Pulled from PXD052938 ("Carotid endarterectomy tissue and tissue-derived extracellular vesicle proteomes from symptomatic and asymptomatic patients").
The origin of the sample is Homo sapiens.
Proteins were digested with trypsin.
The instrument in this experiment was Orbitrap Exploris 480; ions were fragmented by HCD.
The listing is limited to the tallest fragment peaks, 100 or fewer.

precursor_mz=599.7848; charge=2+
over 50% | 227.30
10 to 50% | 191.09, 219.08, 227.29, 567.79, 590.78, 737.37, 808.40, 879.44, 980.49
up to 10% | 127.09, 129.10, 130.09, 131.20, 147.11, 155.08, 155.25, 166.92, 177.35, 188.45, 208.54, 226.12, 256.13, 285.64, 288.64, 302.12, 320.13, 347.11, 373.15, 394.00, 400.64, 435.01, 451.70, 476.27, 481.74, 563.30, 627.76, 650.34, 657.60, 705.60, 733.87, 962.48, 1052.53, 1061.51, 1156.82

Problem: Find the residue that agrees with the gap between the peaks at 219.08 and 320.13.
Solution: It works out to 101.05, which fits threonine (T) (residue mass 101.05).

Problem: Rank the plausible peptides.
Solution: M[Oxidation]ATAASSSSLEK - confident

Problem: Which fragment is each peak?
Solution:
y1-H2O	129.10
y1-NH3	130.09
y1	147.11
b2-CH4SO	155.08
a2	191.09
b2	219.08
b3-CH4SO	256.13
b3-H2O	302.12
b3	320.13
b4-H2O	373.15
y4	476.27
y10-H2O(2+)	481.74
y5	563.30
precursor-CH4SO(2+)	567.79
precursor-H2O(2+)	590.78
y6	650.34
y7	737.37
y8	808.40
y9	879.44
y10-H2O	962.48
y10	980.49

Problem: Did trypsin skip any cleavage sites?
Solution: No missed cleavages.

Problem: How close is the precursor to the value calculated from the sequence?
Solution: Against the calculated m/z of 599.7846, the error is +0.3 ppm.